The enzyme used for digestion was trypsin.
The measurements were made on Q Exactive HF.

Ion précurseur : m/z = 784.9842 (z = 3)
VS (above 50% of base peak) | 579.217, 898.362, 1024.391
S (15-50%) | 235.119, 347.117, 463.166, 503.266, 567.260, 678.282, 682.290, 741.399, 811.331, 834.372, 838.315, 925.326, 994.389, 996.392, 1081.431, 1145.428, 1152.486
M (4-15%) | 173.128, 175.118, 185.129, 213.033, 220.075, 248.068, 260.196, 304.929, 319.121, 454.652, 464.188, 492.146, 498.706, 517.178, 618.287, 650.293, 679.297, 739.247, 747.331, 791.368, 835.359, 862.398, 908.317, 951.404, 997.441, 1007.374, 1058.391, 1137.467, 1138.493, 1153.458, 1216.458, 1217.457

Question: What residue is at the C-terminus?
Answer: Lysine [K].

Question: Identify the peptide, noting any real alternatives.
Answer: WC(cam)PHNDDVIASC(cam)SEDC(cam)M(ox)IK
Probability correct: 99%
Not ruled out: -

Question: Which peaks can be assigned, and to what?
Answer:
260.196: y2
567.260: y4
682.290: y5
811.331: y6
898.362: y7
1058.391: y8
1145.428: y9
1216.458: y10
347.117: b2
925.326: b7
463.166: b7 2+
1024.391: b8
1137.467: b9
503.266: y4-CH4SO
618.287: y5-CH4SO
747.331: y6-CH4SO
994.389: y8-CH4SO
1081.431: y9-CH4SO
454.652: b7-NH3 2+
1007.374: b8-NH3
319.121: a2
996.392: a8
185.129: IA internal
220.075: SC(cam)-CO internal
235.119: PH internal
248.068: SC(cam) internal
464.188: PHND internal
579.217: PHNDD internal
678.282: PHNDDV internal
1217.457: y10 M+1

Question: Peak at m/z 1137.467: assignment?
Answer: Peak at m/z 1137.467, assigned b9: the first 9 residues (WCPHNDDVI), charge 1+.

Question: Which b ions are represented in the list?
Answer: b2, b7, b8 and b9.